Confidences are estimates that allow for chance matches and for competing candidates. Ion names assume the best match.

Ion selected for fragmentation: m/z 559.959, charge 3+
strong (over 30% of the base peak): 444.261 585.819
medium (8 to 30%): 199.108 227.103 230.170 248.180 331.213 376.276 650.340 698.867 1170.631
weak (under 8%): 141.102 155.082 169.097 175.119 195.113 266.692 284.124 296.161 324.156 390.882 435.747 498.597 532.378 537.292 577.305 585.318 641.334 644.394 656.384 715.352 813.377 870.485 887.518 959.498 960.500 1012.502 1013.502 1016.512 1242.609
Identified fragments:
376.276 y1 +K[+229.1629]
532.378 y2 +R
266.692 y2^2
331.213 y3^2 +E
887.518 y5 +PE
444.261 y5^2
537.292 y7^2 +GE
1170.631 y8 +P
585.819 y8^2
650.340 y9^2 +E
698.867 y10^2 +P
498.597 y11^3 +P
644.394 y3-17
870.485 y5-17
435.747 y5-17^2
577.305 y8-17^2
641.334 y9-18^2
141.102 int. AP-28
155.082 int. PG
169.097 int. AP
195.113 int. PP
199.108 int. PE-28
227.103 int. PE
284.124 int. EPG
324.156 int. PPE
230.170 intact tag
Peptide: [+42.0106]-AAPPEPGEPEERK[+229.1629]
Match probability: 99%
Mods: acetylation on the N-terminus and a TMT 6/10/11-plex tag on K13 | Elemental formula: C70[13C]4H117N18[15N]O25 | Theoretical neutral mass: 1676.8573 Da | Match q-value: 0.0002 | Protein match: Cytochrome c oxidase assembly protein COX20, mitochondrial (COX20, Q5RI15) | Species: Homo sapiens

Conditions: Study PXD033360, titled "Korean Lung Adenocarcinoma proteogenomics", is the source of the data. Sample from Homo sapiens. Sample details: material: lung tissue; clinical group: never-smoker lung adenocarcinoma without EGFR or ALK alteration; extract: tryptic peptides, high-pH reversed-phase fraction, global proteome; fraction: 17. The digest was prepared with trypsin. Run on Q Exactive, fragmented with HCD.